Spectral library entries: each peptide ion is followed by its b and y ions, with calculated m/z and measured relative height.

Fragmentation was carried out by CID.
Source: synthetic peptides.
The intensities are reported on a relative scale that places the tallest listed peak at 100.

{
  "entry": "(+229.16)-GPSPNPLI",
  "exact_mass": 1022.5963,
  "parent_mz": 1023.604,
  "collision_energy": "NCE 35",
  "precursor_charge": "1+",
  "mz": [342.239, 384.244, 471.276, 553.334, 568.329, 640.366, 682.372, 737.419, 779.425, 892.509],
  "intensity": [4, 1, 30, 9, 1, 1, 100, 13, 14, 69],
  "ann": ["y3", "b2", "b3", "y5", "b4", "y6", "b5", "y7", "b6", "b7"]
}

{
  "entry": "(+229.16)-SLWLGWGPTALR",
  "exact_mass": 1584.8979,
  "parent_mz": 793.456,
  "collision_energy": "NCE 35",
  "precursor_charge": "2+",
  "mz": [288.203, 317.202, 359.240, 400.724, 429.235, 430.286, 557.341, 614.362, 616.366, 729.450, 786.471, 800.441, 857.463, 970.547, 972.550, 1029.572, 1156.626, 1227.672, 1269.710, 1298.709, 1411.794],
  "intensity": [2, 24, 2, 2, 4, 45, 12, 41, 67, 59, 17, 12, 100, 61, 42, 35, 57, 6, 24, 11, 14],
  "ann": ["y2", "b1", "y3", "y7++", "y8++", "b2", "y5", "y6", "b3", "b4", "b5", "y7", "y8", "y9", "b6", "b7", "y10", "b9", "y11", "b10", "b11"]
}

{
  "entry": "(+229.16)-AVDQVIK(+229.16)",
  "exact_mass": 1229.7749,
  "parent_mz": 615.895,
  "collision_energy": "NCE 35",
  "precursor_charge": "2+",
  "mz": [301.207, 358.747, 376.276, 400.276, 465.795, 489.360, 515.303, 588.428, 643.361, 716.487, 742.430, 831.514, 855.514, 930.582],
  "intensity": [16, 1, 38, 15, 8, 28, 100, 20, 19, 65, 42, 25, 25, 16],
  "ann": ["b1", "y4++", "y1", "b2", "y6++", "y2", "b3", "y3", "b4", "y4", "b5", "y5", "b6", "y6"]
}

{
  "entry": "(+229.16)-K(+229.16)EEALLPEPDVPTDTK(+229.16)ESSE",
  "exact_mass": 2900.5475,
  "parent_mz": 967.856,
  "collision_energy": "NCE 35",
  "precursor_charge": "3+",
  "mz": [358.739, 423.260, 451.167, 458.779, 515.321, 571.863, 587.428, 611.804, 620.389, 661.338, 684.911, 716.471, 733.437, 767.378, 790.950, 808.425, 831.899, 840.485, 845.513, 880.425, 889.011, 909.473, 916.550, 936.967, 939.535, 997.048, 1024.500, 1029.028, 1029.635, 1125.547, 1142.719, 1222.600, 1226.201, 1321.668, 1368.814, 1436.695, 1533.748, 1580.894, 1662.791, 1679.962, 1759.844, 1872.928],
  "intensity": [4, 17, 1, 22, 38, 75, 3, 25, 6, 6, 63, 2, 2, 54, 74, 3, 3, 56, 4, 66, 2, 17, 8, 12, 1, 5, 5, 3, 27, 5, 96, 100, 1, 20, 26, 3, 27, 2, 2, 7, 26, 1],
  "ann": ["b2++", "b3++", "y4", "b4++", "b5++", "b6++", "b1", "y9++", "b7++", "y10++", "b8++", "b2", "b9++", "y12++", "b10++", "y5", "y13++", "b11++", "b3", "y14++", "b12++", "y6", "b4", "y15++", "b13++", "b14++", "y7", "y17++", "b5", "y8", "b6", "y9", "b16++", "y10", "b8", "y11", "y12", "b10", "y13", "b11", "y14", "y15"]
}

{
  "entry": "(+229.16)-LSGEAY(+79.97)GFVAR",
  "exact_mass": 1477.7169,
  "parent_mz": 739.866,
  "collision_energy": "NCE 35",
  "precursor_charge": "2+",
  "mz": [246.156, 343.254, 345.224, 430.286, 432.194, 487.308, 492.293, 549.314, 568.742, 616.350, 687.387, 792.344, 863.381, 930.417, 987.439, 992.424, 1049.445, 1134.507, 1136.477, 1233.575, 1304.613],
  "intensity": [15, 56, 13, 27, 1, 17, 5, 11, 2, 56, 17, 12, 64, 20, 29, 2, 53, 39, 100, 50, 54],
  "ann": ["y2", "b1", "y3", "b2", "y7++", "b3", "y4", "y5", "y10++", "b4", "b5", "y6", "y7", "b6", "b7", "y8", "y9", "b8", "y10", "b9", "b10"]
}

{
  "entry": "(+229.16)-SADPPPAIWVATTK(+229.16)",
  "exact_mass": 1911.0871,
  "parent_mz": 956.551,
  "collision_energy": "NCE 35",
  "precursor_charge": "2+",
  "mz": [317.202, 376.276, 388.239, 477.323, 503.266, 578.371, 649.408, 656.895, 705.421, 748.477, 934.556, 978.546, 1215.730, 1263.693, 1312.783, 1409.835, 1524.862],
  "intensity": [2, 2, 3, 1, 83, 2, 3, 1, 15, 2, 7, 1, 2, 1, 2, 100, 1],
  "ann": ["b1", "y1", "b2", "y2", "b3", "y3", "y4", "y10++", "y11++", "y5", "y6", "b8", "y9", "b10", "y10", "y11", "y12"]
}

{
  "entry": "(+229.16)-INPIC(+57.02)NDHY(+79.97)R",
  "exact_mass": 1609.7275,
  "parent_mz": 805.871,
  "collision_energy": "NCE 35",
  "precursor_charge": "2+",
  "mz": [343.254, 418.149, 457.297, 554.350, 555.208, 577.726, 597.300, 634.748, 667.434, 670.234, 718.815, 784.277, 827.465, 941.508, 944.308, 1056.535, 1057.392, 1154.445, 1193.594, 1268.488, 1436.623],
  "intensity": [21, 4, 45, 6, 85, 1, 7, 2, 15, 6, 6, 5, 6, 7, 6, 100, 39, 33, 5, 18, 6],
  "ann": ["b1", "y2", "b2", "b3", "y3", "y8++", "b8++", "y9++", "b4", "y4", "b9++", "y5", "b5", "b6", "y6", "b7", "y7", "y8", "b8", "y9", "b9"]
}

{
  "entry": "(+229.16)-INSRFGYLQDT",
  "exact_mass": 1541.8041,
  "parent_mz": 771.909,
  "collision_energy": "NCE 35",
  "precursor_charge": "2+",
  "mz": [343.254, 534.295, 590.837, 654.867, 700.430, 712.380, 1067.583, 1180.668, 1200.564],
  "intensity": [2, 3, 2, 14, 3, 100, 1, 1, 4],
  "ann": ["b1", "b7++", "b8++", "b9++", "b4", "b10++", "b7", "b8", "y10"]
}

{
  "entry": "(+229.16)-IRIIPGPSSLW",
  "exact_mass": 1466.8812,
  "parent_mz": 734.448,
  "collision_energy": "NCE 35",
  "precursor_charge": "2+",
  "mz": [318.181, 343.254, 440.303, 488.829, 499.355, 532.345, 563.324, 575.861, 589.298, 612.439, 632.403, 646.320, 743.372, 822.576, 856.456, 879.598, 1063.682, 1125.641, 1150.715, 1263.799],
  "intensity": [3, 3, 3, 5, 7, 22, 6, 100, 7, 21, 97, 4, 21, 1, 5, 10, 3, 4, 11, 8],
  "ann": ["y2", "b1", "b6++", "b7++", "b2", "b8++", "y10++", "b9++", "y5", "b3", "b10++", "y6", "y7", "b5", "y8", "b6", "b8", "y10", "b9", "b10"]
}

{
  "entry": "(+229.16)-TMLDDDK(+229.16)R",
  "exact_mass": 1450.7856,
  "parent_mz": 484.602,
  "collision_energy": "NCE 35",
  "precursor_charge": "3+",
  "mz": [175.119, 266.692, 324.206, 331.218, 381.719, 439.232, 462.258, 532.377, 561.295, 575.342, 639.344, 647.404, 690.369, 805.396, 920.423],
  "intensity": [5, 100, 21, 1, 24, 1, 8, 1, 2, 3, 9, 16, 19, 8, 25],
  "ann": ["y1", "y2++", "y3++", "b1", "y4++", "y5++", "b2", "y2", "y7++", "b3", "b7++", "y3", "b4", "b5", "b6"]
}

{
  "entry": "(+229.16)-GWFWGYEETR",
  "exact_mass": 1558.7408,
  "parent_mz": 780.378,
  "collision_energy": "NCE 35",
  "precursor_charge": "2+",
  "mz": [276.167, 287.192, 377.672, 405.209, 473.271, 534.252, 620.339, 697.315, 754.337, 806.419, 863.440, 940.416, 1026.504, 1087.484, 1155.546, 1273.564, 1284.589, 1385.636],
  "intensity": [53, 11, 3, 15, 49, 5, 41, 5, 32, 28, 27, 35, 26, 41, 48, 15, 100, 15],
  "ann": ["y2", "b1", "y6++", "y3", "b2", "y4", "b3", "y5", "y6", "b4", "b5", "y7", "b6", "y8", "b7", "y9", "b8", "b9"]
}

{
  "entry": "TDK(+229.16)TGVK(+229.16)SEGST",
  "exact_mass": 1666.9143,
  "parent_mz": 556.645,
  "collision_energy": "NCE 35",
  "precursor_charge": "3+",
  "mz": [207.098, 217.082, 264.119, 287.674, 338.197, 366.708, 393.162, 416.242, 419.229, 468.764, 480.194, 497.274, 574.340, 594.871, 638.387, 675.387, 702.909, 726.427, 731.419, 732.409, 774.935, 783.941, 831.477, 837.452, 936.520, 993.541],
  "intensity": [2, 5, 2, 3, 3, 5, 8, 21, 2, 59, 23, 17, 19, 92, 42, 14, 100, 14, 41, 13, 17, 3, 5, 34, 4, 4],
  "ann": ["y2", "b2", "y3", "b3++", "b4++", "b5++", "y4", "b6++", "y6++", "y7++", "y5", "y8++", "b3", "b7++", "b8++", "b4", "b9++", "y10++", "b10++", "b5", "b11++", "y11++", "b6", "y6", "y7", "y8"]
}